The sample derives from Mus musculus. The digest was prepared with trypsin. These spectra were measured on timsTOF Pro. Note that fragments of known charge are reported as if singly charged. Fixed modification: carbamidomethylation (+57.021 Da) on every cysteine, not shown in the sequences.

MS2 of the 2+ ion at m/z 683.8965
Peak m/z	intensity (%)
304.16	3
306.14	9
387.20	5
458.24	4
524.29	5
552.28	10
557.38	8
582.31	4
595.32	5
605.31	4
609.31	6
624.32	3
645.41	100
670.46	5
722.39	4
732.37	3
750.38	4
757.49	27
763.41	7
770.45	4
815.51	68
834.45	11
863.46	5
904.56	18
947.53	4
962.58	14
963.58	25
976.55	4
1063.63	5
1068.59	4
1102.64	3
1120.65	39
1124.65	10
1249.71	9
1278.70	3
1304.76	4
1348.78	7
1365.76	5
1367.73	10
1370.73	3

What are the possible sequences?
1. VFGTFGIPFLLR, probability 0.99

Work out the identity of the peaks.
304.16 = b3, 306.14 = int. FGT, 387.20 = b4-H2O, 524.29 = a5, 552.28 = b5, 609.31 = b6, 645.41 = y5, 722.39 = b7, 815.51 = y7, 962.58 = y8, 1063.63 = y9, 1102.64 = y10-H2O, 1120.65 = y10, 1249.71 = y11-H2O

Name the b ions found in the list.
b3, b5, b6 and b7.

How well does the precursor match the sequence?
m/z (calc) = 683.8977; error = -1.8 ppm.

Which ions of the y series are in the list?
y5, y7, y8, y9 and y10.

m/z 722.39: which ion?
m/z 722.39 is b7: the first 7 residues (VFGTFGI), charge 1+.